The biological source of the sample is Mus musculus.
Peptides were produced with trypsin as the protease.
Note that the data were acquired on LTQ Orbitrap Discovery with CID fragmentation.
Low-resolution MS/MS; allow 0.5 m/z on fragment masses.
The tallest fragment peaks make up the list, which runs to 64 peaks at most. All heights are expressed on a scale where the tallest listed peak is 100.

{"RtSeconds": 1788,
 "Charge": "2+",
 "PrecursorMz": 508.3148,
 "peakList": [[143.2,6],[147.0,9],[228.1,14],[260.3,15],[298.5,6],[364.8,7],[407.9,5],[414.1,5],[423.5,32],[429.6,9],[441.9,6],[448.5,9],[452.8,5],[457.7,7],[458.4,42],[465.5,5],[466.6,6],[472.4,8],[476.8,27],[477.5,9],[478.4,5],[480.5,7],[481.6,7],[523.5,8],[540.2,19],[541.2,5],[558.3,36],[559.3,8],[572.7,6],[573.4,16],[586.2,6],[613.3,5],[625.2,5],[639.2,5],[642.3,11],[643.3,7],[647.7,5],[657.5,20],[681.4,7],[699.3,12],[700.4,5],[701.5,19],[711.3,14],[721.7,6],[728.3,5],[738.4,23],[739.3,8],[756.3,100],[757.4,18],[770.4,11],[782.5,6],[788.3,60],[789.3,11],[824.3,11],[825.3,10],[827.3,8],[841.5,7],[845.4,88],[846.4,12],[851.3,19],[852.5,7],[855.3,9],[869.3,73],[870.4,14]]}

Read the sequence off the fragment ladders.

The precursor sits at m/z 508.3148 with charge 2+, so the neutral mass is 1014.615 Da.

For the y series, read from the C-terminus and start from water plus a proton (19.018):
y1 147.0: +128.0 = K/Q
y2 260.3: +113.3 = L/I
y4 458.4: +198.1 = perhaps P + T, or V + V (order unknown)
y5 573.4: +115.0 = D
y6 701.5: +128.1 = K/Q
y7 788.3: +86.8 = S
y8 845.4: +57.1 = G
How far from the last y ion to MH+? 170.2 = L/I with the terminal +57.02

Reading the b ions from the N-terminus, with a proton (1.007) as the start:
b2 228.1: +227.1 = perhaps A + R, or K/Q + V, or L/I + N (order unknown)
b? 558.3: +330.2 = residues left unassigned
b? 657.5: +99.2 = V
b? 756.3: +98.8 = V
b? 869.3: +113.0 = L/I
From the last b ion to the whole peptide (MH+ - H2O): 128.3 = K/Q

Sequence matched: (cam)-LGSKDVVIK (theoretical mass 1014.607 Da). Note that the steps do not separate L from I or K from Q.

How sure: strong
Peak annotations:
m/z 143.2: a1
m/z 147.0: y1
m/z 228.1: b2
m/z 260.3: y2
m/z 423.5: y8^2+
m/z 458.4: y4
m/z 540.2: b5-H2O
m/z 558.3: b5
m/z 559.3: b5 13C
m/z 573.4: y5
m/z 639.2: b6-H2O
m/z 657.5: b6
m/z 701.5: y6
m/z 738.4: b7-H2O
m/z 756.3: b7
m/z 757.4: b7 13C
m/z 770.4: y7-H2O
m/z 788.3: y7
m/z 789.3: y7 13C
m/z 841.5: a8
m/z 845.4: y8
m/z 846.4: y8 13C
m/z 869.3: b8
m/z 870.4: b8 13C